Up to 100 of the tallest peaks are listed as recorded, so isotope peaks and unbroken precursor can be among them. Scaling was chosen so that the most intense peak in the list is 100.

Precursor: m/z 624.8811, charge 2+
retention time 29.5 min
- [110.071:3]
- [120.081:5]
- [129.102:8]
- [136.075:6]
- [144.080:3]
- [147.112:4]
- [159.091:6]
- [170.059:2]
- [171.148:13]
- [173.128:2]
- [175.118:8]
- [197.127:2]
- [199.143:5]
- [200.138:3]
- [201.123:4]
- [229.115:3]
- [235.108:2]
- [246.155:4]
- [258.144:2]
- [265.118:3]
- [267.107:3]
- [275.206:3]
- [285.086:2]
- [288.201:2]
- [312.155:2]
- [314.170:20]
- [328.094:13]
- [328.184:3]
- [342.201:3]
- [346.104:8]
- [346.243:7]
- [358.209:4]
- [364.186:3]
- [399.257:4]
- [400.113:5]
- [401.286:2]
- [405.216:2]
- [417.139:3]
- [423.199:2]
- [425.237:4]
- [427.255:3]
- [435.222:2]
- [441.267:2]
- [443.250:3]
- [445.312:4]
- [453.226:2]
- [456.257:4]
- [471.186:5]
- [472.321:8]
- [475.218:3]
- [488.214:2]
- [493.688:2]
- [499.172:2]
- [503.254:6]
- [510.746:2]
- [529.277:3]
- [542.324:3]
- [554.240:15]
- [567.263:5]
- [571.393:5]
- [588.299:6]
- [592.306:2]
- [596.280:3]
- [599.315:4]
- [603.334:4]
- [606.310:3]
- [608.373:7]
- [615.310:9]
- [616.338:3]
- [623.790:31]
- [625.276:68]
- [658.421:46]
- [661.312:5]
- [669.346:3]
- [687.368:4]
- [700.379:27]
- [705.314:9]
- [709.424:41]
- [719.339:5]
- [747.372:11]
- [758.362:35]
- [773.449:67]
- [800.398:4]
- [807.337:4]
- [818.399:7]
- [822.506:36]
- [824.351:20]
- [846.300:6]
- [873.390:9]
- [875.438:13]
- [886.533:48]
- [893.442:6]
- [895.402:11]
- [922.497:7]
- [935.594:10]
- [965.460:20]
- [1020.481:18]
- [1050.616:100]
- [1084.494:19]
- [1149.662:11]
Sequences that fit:
- VVDLITYVAKK: confident, 99%
Modifications: none | Matched intensity: 28% | Bond coverage: 9 of 10 | Source protein: Glyceraldehyde-3-phosphate dehydrogenase (PPAR00522_LOCUS9514, A0A7S0V1G1) | Residues whose order the peaks leave open: none
Fragment ions: 129.102 [y1-H2O+], 136.075 [imm. Y], 147.112 [y1+], 171.148 [a2+], 199.143 [b2+], 275.206 [y2+], 314.170 [b3+], 328.184 [internal VDL], 342.201 [internal DLI], 346.243 [y3+], 364.186 [internal TYV], 399.257 [a4+], 427.255 [b4+], 435.222 [internal TYVA], 441.267 [internal VDLI], 443.250 [internal DLIT], 445.312 [y4+], 608.373 [y5+], 709.424 [y6+], 822.506 [y7+], 935.594 [y8+], 1050.616 [y9+]

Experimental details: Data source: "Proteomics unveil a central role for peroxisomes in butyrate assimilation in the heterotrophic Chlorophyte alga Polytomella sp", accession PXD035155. This sample is of Polytomella sp. SAG 198.80 origin. Sample conditions: strain: SAG 198.80; material: cells; medium: HBP medium with butyrate (1 gC/L); time: exponential growth phase. Protein digestion was performed with trypsin. Spectrometer: Q Exactive HF.